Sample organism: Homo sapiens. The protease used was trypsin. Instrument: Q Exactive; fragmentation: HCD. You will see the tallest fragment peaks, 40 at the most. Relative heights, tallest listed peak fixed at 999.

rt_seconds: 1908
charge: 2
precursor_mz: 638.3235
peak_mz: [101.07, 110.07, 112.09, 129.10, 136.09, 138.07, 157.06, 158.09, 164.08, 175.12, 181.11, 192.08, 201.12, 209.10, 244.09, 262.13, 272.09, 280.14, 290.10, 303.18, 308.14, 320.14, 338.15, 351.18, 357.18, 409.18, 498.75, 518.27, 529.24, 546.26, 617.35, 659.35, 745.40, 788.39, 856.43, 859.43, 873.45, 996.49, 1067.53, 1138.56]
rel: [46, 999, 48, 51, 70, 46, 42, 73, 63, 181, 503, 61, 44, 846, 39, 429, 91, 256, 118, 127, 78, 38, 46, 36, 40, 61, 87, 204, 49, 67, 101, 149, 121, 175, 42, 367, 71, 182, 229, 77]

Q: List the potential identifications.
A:
1. HAAHAEINEAGR (prob. 0.90)

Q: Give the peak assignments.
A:
  110.07 immonium H
  112.09 immonium R-NH3
  158.09 y1-NH3
  175.12 y1
  181.11 a2
  209.10 b2
  244.09 internal NE
  262.13 b3-H2O
  280.14 b3
  303.18 y3
  320.14 internal HAE-H2O
  338.15 internal HAE
  351.18 internal AAHA
  357.18 internal EIN
  409.18 internal AHAE
  498.75 y9^2
  529.24 y5-NH3
  546.26 y5
  659.35 y6
  788.39 y7
  859.43 y8
  996.49 y9
  1067.53 y10
  1138.56 y11